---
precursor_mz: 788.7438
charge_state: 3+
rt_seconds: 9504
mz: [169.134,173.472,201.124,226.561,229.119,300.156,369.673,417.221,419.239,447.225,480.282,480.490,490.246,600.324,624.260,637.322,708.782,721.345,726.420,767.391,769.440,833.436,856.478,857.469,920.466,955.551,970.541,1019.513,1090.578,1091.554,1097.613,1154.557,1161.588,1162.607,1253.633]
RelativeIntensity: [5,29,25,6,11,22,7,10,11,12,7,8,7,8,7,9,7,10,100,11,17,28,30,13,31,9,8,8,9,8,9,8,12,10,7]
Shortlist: {"DLAFVGMLNEIAAVSPVAM(ox)PFR": "high"}
Calculated monoisotopic mass: 2363.2018 Da | Precursor mass error: +3.3 ppm | Cleavages seen: 8 of 21 | Neutral mass: 2363.210 Da
Assigned peaks:
m/z 201.124: a2
m/z 229.119: b2
m/z 300.156: b3
m/z 417.221: y7++
m/z 419.239: y3
m/z 447.225: b4
m/z 637.322: y5
m/z 769.440: y7-CH4SO
m/z 833.436: y7
m/z 920.466: y8
m/z 1090.578: y10
m/z 1097.613: y11-CH4SO

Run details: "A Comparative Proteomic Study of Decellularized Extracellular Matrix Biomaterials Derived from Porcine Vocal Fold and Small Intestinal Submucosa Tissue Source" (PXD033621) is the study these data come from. The origin of the sample is Sus scrofa. Conditions of this sample: material: vocal fold; treatment: decellularized. The protease used was trypsin. Recorded on Orbitrap Fusion.